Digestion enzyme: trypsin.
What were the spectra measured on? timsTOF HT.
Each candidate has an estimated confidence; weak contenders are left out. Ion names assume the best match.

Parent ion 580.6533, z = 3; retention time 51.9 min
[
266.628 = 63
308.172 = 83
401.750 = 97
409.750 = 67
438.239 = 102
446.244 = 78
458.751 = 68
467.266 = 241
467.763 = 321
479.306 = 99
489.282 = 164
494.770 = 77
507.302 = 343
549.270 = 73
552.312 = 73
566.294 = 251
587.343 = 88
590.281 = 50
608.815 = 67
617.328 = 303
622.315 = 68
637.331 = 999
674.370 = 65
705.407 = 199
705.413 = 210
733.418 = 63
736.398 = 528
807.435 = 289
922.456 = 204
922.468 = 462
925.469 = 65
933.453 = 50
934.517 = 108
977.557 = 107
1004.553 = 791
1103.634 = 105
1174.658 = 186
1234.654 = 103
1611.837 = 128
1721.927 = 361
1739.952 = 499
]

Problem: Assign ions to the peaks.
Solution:
| m/z | ion |
|---|---|
| 438.239 | y3 +YQK |
| 566.294 | y4 +Q |
| 637.331 | y5 +A |
| 736.398 | y6 +V |
| 807.435 | y7 +A |
| 922.468 | y8 +D |
| 617.328 | y11++ +PTL |
| 1611.837 | y15 |
| 507.302 | b5 |
| 705.407 | b7 +PT |
| 409.750 | b8++ +L |
| 467.266 | b9++ +D |
| 1004.553 | b10 +A |
| 1103.634 | b11 +V |
| 552.312 | b11++ |
| 1174.658 | b12 +A |
| 549.270 | y4-NH3 |
| 608.815 | y11-NH3++ |
| 458.751 | b9-NH3++ |
| 479.306 | a5 |
| 1739.952 | precursor |
| 308.172 | int. GHL |

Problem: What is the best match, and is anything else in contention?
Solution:
1. KAGHLPTLDAVAQYQK (0.99)

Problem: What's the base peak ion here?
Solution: At m/z 637.331 the ion is y5, which denotes the last 5 residues (AQYQK), charge 1+.

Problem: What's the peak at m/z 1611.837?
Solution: Assignment for m/z 1611.837: y15, i.e. the last 15 residues (AGHLPTLDAVAQYQK), charge 1+.

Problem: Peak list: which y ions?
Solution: y3, y4, y5, y6, y7, y8, y11 and y15.

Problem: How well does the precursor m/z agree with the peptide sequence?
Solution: The m/z should be 580.6528 in theory, so the error is +0.8 ppm.